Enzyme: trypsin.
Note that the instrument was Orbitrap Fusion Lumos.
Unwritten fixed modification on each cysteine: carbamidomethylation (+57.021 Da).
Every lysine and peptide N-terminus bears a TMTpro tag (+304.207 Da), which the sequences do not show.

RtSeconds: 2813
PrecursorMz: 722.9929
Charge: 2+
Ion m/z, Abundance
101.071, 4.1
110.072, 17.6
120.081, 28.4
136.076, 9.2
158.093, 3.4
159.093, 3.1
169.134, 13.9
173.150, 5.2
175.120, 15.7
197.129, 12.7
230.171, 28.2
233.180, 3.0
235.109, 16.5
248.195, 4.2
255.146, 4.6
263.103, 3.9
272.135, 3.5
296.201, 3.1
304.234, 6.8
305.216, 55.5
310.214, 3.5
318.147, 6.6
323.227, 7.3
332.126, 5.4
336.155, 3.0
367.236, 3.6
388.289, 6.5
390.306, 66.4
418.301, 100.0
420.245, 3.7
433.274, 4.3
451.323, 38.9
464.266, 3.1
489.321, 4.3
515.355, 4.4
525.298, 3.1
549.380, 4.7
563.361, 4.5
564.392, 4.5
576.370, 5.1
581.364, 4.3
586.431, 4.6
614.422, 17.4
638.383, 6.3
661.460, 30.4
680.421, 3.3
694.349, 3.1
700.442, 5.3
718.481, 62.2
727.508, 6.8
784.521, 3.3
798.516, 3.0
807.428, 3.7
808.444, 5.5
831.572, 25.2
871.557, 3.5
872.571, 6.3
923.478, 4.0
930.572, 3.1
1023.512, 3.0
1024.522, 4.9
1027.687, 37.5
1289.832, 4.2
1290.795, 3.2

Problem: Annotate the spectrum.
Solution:
* 451.323 = y1 +K
* 661.460 = y3 +PL
* 718.481 = y4 +G
* 831.572 = y5 +I
* 1027.687 = y7 +PV
* 418.301 = b1 +I
* 515.355 = b2 +P
* 614.422 = b3 +V
* 727.508 = b4 +I
* 390.306 = a1
* 586.431 = a3
* 169.134 = int PV-CO
* 197.129 = int PV
* 310.214 = int PVI
* 367.236 = int PVIG
* 305.216 = whole tag

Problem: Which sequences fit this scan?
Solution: IPVIGPLK (0.99)

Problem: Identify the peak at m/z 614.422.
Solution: mz=614.422; ion=b3; description=the first 3 residues (IPV), charge 1+

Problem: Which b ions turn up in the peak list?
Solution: b1, b2, b3 and b4.

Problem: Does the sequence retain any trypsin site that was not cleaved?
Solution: No missed cleavages.

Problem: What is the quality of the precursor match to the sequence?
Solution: The theoretical value, m/z 722.9910, yields a relative error of +2.6 ppm.